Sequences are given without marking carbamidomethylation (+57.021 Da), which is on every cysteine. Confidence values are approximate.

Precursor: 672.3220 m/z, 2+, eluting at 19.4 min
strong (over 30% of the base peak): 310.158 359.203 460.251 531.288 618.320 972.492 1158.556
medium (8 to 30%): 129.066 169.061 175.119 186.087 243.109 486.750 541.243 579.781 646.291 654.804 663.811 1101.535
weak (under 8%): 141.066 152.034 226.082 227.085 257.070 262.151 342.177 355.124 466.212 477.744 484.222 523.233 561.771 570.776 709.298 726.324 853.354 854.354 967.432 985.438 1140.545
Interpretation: GQGEK(+226.08)SATPSR (confidence 90%)
Calculated monoisotopic mass: 1342.6299 Da
Species: Homo sapiens
Residues whose order the peaks leave open: G1-Q2
Peak annotations: 169.061 b2-NH3; 175.119 y1; 186.087 b2; 226.082 b3-NH3; 243.109 b3; 262.151 y2; 342.177 y3-NH3; 355.124 b4-NH3; 359.203 y3; 460.251 y4; 477.744 y7-H2O++; 484.222 b8-H2O++; 486.750 y7++; 523.233 int(GEK(+226.08)-H2O); 531.288 y5; 541.243 int(GEK(+226.08)); 570.776 y9-H2O++; 579.781 y9++; 618.320 y6; 663.811 parent-NH3++; 709.298 b5-NH3; 726.324 b5; 967.432 b8-H2O; 972.492 y7; 985.438 b8; 1101.535 y8; 1140.545 y9-H2O; 1158.556 y9

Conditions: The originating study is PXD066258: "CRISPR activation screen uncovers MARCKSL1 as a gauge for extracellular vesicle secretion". The sample derives from Homo sapiens. Protease for the digest: trypsin. Tandem mass spectra were obtained by HCD.